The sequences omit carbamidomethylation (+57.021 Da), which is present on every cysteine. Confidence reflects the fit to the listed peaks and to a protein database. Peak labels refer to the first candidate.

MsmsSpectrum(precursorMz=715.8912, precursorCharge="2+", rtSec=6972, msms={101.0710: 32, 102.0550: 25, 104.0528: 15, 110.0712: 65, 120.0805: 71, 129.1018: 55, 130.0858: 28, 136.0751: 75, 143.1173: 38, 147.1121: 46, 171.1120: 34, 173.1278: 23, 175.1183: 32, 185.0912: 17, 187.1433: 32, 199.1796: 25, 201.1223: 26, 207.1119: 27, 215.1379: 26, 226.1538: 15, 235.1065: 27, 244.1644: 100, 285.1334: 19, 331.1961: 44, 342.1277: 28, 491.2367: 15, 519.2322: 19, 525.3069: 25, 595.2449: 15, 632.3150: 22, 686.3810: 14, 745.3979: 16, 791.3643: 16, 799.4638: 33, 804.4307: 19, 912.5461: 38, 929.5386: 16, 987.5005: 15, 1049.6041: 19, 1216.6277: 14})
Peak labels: 101.0710 imm(Q), 110.0712 imm(H), 120.0805 imm(F), 129.1018 y1-H2O, 130.0858 y1-NH3, 136.0751 imm(Y), 147.1121 y1, 173.1278 internal-IS-CO, 185.0912 internal-SP, 201.1223 internal-IS, 207.1119 a2, 226.1538 y2-H2O, 235.1065 b2, 244.1644 y2, 285.1334 internal-FH, 331.1961 y3, 491.2367 a4, 519.2322 b4, 525.3069 y9^2, 632.3150 b5, 686.3810 y6, 745.3979 b6, 799.4638 y7, 912.5461 y8, 987.5005 b8, 1049.6041 y9
Best hit: AYFHLLNQISPK
Match confidence: high, 99%
PTMs: none | Calculated mass: 1429.7718 Da | Intensity explained: 73% | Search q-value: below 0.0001 | Protein: Plastin-3 (PLS3, A0A671X3I5) | Position in protein: 300-311 | Organism: Sparus aurata | Neutral mass: 1429.768 Da | Residues whose order the peaks leave open: A1-Y2, N7-Q8

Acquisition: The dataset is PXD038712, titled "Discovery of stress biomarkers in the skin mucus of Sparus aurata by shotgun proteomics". The sample under study is from Sparus aurata. Recorded for this sample: material: skin mucus; treatment: hypoxia. Proteins were digested with trypsin. Acquired on Q Exactive.